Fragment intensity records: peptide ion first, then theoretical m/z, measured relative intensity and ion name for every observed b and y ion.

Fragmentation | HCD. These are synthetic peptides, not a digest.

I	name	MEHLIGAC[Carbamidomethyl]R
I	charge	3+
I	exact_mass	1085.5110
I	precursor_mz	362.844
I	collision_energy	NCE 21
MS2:
(168.08, 1) "y2++"
(175.12, 2) "y1"
(199.58, 1) "b3++"
(203.60, 2) "y3++"
(232.11, 4) "y4++"
(256.12, 2) "b4++"
(261.09, 1) "b2"
(288.65, 3) "y5++"
(312.66, 1) "b5++"
(335.15, 12) "y2"
(341.17, 1) "b6++"
(345.19, 1) "y6++"
(398.15, 22) "b3"
(406.19, 8) "y3"
(413.72, 6) "y7++"
(463.21, 100) "y4"
(478.24, 26) "y8++"
(511.23, 21) "b4"
(576.29, 13) "y5"
(624.32, 2) "b5"
(681.34, 1) "b6"
(689.38, 8) "y6"
(752.38, 1) "b7"

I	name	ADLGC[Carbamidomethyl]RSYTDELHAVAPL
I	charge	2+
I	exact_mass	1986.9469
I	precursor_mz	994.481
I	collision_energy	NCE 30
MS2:
(229.15, 18) "y2"
(300.19, 5) "y3"
(570.24, 3) "b10++"
(634.76, 14) "b11++"
(691.31, 5) "b12++"
(759.84, 100) "b13++"
(760.34, 57) "b7"
(795.35, 99) "b14++"
(844.89, 37) "b15++"
(880.41, 21) "b16++"
(923.40, 3) "b8"
(1139.48, 16) "b10"
(1268.52, 22) "b11"
(1381.61, 58) "b12"
(1518.66, 4) "b13"
(1589.70, 3) "b14"
(1759.81, 3) "b16"

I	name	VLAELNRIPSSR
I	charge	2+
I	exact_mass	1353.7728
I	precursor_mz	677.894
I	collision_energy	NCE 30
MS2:
(175.12, 68) "y1"
(213.16, 60) "b2"
(262.15, 6) "y2"
(284.20, 17) "b3"
(349.18, 4) "y3"
(413.24, 16) "b4"
(446.24, 100) "y4"
(471.78, 78) "y8++"
(526.32, 7) "b5"
(536.30, 8) "y9++"
(559.32, 34) "y5"
(571.82, 28) "y10++"
(628.36, 7) "y11++"
(796.47, 40) "b7"
(909.55, 49) "b8"
(1180.67, 33) "b11"

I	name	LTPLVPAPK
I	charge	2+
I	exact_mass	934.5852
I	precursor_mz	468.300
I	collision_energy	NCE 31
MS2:
(147.11, 2) "y1"
(206.63, 1) "y4++"
(215.14, 17) "b2"
(244.17, 36) "y2"
(256.17, 1) "y5++"
(312.19, 1) "b3"
(315.20, 3) "y3"
(361.23, 100) "y7++"
(411.76, 2) "y8++"
(412.26, 73) "y4"
(511.32, 34) "y5"
(624.41, 20) "y6"
(721.46, 39) "y7"
(822.51, 1) "y8"

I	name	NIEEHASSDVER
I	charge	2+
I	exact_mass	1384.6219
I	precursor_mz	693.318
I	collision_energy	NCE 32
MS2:
(175.12, 37) "y1"
(228.13, 48) "b2"
(304.16, 6) "y2"
(357.18, 22) "b3"
(403.23, 33) "y3"
(450.71, 57) "y8++"
(486.22, 8) "b4"
(515.23, 17) "y9++"
(518.26, 3) "y4"
(579.75, 36) "y10++"
(605.29, 19) "y5"
(606.26, 5) "b11++"
(623.28, 20) "b5"
(636.30, 16) "y11++"
(692.32, 71) "y6"
(694.32, 13) "b6"
(763.36, 100) "y7"
(781.35, 5) "b7"
(900.42, 71) "y8"
(983.41, 9) "b9"
(1029.46, 40) "y9"
(1082.47, 3) "b10"
(1158.50, 53) "y10"
(1211.52, 4) "b11"

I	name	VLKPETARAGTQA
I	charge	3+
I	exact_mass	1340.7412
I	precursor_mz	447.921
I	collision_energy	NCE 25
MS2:
(213.16, 22) "b2"
(218.11, 3) "y2"
(284.18, 1) "b5++"
(334.70, 2) "b6++"
(341.25, 7) "b3"
(370.22, 1) "b7++"
(438.31, 1) "b4"
(501.25, 9) "y10++"
(512.30, 16) "b10++"
(562.82, 100) "b11++"
(565.30, 14) "y11++"
(567.35, 2) "b5"
(603.32, 2) "y6"
(621.84, 7) "y12++"
(626.85, 39) "b12++"
(668.40, 2) "b6"
(674.36, 2) "y7"
(775.41, 1) "y8"
(904.45, 1) "y9"
(1001.50, 6) "y10"
(1023.59, 1) "b10"
(1124.64, 1) "b11"

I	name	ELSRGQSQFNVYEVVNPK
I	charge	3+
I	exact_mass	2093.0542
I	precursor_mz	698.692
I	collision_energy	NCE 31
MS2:
(147.11, 36) "y1"
(243.13, 16) "b2"
(244.17, 52) "y2"
(358.21, 15) "y3"
(424.73, 10) "y7++"
(457.28, 11) "y4"
(517.26, 10) "b9++"
(556.35, 30) "y5"
(671.35, 16) "b6"
(685.39, 49) "y6"
(848.45, 100) "y7"
(886.44, 59) "b8"

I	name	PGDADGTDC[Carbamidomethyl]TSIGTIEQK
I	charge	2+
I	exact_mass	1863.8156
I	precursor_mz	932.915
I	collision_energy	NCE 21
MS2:
(147.11, 13) "y1"
(270.11, 17) "b3"
(275.17, 37) "y2"
(341.15, 19) "b4"
(404.21, 38) "y3"
(456.17, 100) "b5"
(517.30, 19) "y4"
(614.24, 15) "b7"
(618.35, 12) "y5"
(675.37, 67) "y6"
(729.27, 50) "b8"
(788.45, 12) "y7"
(798.36, 9) "y15++"
(875.48, 24) "y8"
(976.53, 10) "y9"
(990.35, 12) "b10"
(1077.38, 10) "b11"
(1136.56, 41) "y10"
(1190.46, 43) "b12"
(1247.48, 8) "b13"
(1251.59, 24) "y11"
(1352.64, 10) "y12"
(1409.66, 60) "y13"
(1461.62, 16) "b15"
(1524.68, 18) "y14"
(1590.66, 25) "b16"
(1595.72, 8) "y15"